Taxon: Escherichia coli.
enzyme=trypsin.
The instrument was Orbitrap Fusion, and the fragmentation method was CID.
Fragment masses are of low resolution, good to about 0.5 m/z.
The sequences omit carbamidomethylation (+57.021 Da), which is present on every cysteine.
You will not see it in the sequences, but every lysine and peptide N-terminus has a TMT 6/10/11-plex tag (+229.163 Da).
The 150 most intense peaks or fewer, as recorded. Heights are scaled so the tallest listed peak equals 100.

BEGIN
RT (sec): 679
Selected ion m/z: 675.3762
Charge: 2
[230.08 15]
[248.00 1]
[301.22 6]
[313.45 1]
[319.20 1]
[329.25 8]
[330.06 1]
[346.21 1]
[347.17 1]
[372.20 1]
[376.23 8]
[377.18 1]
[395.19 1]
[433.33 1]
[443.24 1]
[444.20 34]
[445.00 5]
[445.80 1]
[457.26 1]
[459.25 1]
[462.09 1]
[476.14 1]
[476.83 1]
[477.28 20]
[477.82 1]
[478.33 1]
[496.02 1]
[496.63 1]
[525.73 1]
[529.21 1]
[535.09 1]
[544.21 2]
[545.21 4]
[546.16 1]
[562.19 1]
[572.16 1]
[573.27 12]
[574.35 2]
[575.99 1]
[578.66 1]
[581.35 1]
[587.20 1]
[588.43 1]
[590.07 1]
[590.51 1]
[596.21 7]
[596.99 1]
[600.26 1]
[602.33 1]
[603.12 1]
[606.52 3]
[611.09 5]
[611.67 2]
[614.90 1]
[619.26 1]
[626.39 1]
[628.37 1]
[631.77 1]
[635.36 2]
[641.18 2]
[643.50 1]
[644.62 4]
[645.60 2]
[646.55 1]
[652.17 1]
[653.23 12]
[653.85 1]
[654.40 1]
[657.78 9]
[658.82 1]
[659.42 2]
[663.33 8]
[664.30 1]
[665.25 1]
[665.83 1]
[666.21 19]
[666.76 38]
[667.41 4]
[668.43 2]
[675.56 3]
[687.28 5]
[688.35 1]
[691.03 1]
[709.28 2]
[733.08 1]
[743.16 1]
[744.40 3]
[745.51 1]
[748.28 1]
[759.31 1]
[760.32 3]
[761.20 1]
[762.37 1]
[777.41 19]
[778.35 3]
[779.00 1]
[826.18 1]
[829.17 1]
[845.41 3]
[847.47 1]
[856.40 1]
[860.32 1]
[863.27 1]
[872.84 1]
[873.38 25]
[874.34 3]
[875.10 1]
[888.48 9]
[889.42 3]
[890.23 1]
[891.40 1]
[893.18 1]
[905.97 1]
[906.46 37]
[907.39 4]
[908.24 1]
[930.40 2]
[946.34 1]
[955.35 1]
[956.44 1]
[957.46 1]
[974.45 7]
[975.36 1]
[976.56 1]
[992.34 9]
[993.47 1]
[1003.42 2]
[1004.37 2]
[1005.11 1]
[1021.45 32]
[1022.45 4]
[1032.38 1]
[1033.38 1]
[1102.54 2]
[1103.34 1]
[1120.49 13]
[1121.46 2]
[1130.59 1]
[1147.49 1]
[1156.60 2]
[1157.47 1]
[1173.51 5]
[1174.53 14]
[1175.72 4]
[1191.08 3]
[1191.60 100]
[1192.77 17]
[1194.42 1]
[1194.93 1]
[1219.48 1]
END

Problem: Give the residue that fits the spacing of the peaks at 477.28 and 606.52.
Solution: Difference 129.24, in line with glutamate (E) (residue mass 129.04).

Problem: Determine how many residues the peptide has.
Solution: Residue count: 8.

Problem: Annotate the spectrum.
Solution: 301.22 a1, 329.25 b1, 376.23 y1, 377.18 y1 iso1, 444.20 b2, 477.28 y2, 545.21 a3, 573.27 b3, 574.35 b3 iso1, 606.52 y3, 663.33 y4, 664.30 y4 iso1, 666.76 p-H2O^2, 687.28 b4, 688.35 b4 iso1, 744.40 b5, 745.51 b5 iso1, 760.32 y5-NH3, 761.20 y5-NH3 iso1, 777.41 y5, 778.35 y5 iso1, 845.41 a6, 873.38 b6, 874.34 b6 iso1, 888.48 y6-H2O, 906.46 y6, 907.39 y6 iso1, 974.45 b7, 975.36 b7 iso1, 1003.42 y7-H2O, 1004.37 y7-H2O iso1, 1021.45 y7, 1022.45 y7 iso1

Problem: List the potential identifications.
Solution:
  VDENGETK: 99%

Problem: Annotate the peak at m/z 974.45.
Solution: You are looking at b7 at m/z 974.45, which corresponds to the first 7 residues (VDENGET), charge 1+.